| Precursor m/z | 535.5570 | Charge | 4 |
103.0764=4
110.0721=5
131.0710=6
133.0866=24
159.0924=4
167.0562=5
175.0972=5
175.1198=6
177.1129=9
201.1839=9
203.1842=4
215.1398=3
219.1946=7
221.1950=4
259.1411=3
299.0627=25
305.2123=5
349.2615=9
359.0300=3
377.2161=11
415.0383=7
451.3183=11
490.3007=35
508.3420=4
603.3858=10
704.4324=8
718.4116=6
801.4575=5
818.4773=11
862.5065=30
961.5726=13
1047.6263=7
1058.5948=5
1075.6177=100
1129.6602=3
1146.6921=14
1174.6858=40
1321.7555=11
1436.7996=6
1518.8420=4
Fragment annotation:
- y1 +R, 175.1198
- y3 +TT, 377.2161
- y4 +L, 490.3007
- y5 +I, 603.3858
- y6 +T, 704.4324
- y7 +N, 818.4773
- b5, 862.5065
- b6 +V, 961.5726
- b7 +N, 1075.6177
- b8 +V, 1174.6858
- b9 +F, 1321.7555
- b10++ +N, 718.4116
- y2-NH3, 259.1411
- y7-NH3, 801.4575
- b7-NH3, 1058.5948
- b11-H2O, 1518.8420
- a7, 1047.6263
- a8, 1146.6921
- internal-TI, 215.1398
- cleaved tag, 305.2123
Candidate: RK[+304.2054]GTDVNVFNTILTTR
Est. probability: 99%
PTMs: an iTRAQ 8-plex tag on K2; Calculated monoisotopic mass: 2138.2115 Da; Intensity explained: 68%; From protein: Annexin A1 (ANXA1, P04083); Residues: 213-228; Neutral mass: 2138.199 Da; Stretches of unproven order: R1-D5

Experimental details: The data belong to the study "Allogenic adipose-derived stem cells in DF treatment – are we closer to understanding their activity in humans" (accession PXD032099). Sample organism: Homo sapiens. Experimental condition: material: wound scraping; clinical group: neuropathic diabetic foot ulcer. The proteins underwent trypsin digestion. For these measurements the instrument was Q Exactive. Processing: isotope clusters collapsed and converted to charge 1; other peaks left as measured.